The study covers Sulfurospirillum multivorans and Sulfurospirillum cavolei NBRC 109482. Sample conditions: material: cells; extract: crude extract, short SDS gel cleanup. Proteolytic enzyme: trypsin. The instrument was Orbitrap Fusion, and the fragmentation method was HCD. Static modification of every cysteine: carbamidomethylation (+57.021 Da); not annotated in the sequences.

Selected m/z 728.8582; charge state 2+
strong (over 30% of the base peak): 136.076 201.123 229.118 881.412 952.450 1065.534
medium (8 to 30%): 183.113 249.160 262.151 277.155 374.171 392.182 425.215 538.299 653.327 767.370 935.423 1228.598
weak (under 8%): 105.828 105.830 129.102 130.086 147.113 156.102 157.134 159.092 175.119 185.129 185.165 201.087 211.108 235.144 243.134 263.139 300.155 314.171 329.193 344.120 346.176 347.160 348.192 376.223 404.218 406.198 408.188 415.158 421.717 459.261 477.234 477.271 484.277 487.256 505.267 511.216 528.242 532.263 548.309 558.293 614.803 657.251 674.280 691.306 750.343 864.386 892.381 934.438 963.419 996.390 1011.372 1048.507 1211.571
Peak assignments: y1 +R at 175.119, y2 +S at 262.151, y3 +Y at 425.215, y4 +L at 538.299, y5 +D at 653.327, y6 +N at 767.370, y7 +N at 881.412, y8 +A at 952.450, y9 +L at 1065.534, y10 +Y at 1228.598, y10^2+ at 614.803, b2 +EV at 229.118, b3 +Y at 392.182, b4 +L at 505.267, y3-NH3 at 408.188, y6-NH3 at 750.343, y7-NH3 at 864.386, y8-H2O at 934.438, y8-NH3 at 935.423, y9-NH3 at 1048.507, y10-NH3 at 1211.571, b2-H2O at 211.108, b3-H2O at 374.171, b4-H2O at 487.256, b5-H2O at 558.293, a2 at 201.123, a4 at 477.271, internal LA-CO at 157.134, internal LA at 185.129, internal VY-CO at 235.144, internal YL-CO at 249.160, internal VY at 263.139, internal YL at 277.155, internal NND at 344.120, internal YLA at 348.192, internal VYL at 376.223, internal ANND at 415.158, imm Y at 136.076
Peptide call: EVYLANNDLYSR (almost certain)
Calculated monoisotopic mass: 1455.6994 Da | Mass error: +1.7 ppm | Backbone bonds with an ion: 10 of 11 | Species: Sulfurospirillum multivorans